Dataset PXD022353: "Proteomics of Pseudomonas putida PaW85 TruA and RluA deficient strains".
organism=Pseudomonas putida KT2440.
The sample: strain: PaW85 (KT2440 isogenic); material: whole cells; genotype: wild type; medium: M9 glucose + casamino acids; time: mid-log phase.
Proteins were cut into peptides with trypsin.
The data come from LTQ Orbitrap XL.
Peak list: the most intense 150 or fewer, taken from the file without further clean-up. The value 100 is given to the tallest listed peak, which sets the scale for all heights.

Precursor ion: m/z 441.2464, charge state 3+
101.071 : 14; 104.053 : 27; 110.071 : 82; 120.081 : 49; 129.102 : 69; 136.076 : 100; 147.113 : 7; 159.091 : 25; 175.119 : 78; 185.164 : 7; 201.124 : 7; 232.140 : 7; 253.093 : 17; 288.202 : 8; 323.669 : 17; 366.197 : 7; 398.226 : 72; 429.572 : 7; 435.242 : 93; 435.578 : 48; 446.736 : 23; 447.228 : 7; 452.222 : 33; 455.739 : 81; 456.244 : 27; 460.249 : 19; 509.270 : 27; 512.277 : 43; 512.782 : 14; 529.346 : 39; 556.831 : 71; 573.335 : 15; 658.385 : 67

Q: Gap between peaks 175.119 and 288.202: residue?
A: The gap is 113.083, which matches leucine or isoleucine (L/I), residue mass 113.084.

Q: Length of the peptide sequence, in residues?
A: 11 residues.

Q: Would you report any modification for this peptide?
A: Nope.

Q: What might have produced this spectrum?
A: QGLIDHEQLLR (firm, 99%)

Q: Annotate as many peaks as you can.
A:
435.242  p-H2O^3
110.071  Imm-H
455.739  y(7)^2
175.119  y(1)
398.226  y(6)^2
658.385  y(5)
435.578  p-H2O^3+i
512.277  y(8)^2
529.346  y(4)
452.222  b(8)-H2O^2
456.244  y(7)^2+i
509.270  b(5)-H2O
446.736  y(7)-H2O^2
323.669  b(6)-H2O^2
253.093  internal-DH
101.071  a(1)
512.782  y(8)^2+i
288.202  y(2)
447.228  y(7)-NH3^2

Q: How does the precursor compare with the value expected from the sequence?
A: The error is +1.8 ppm, given a calculated m/z of 441.2456.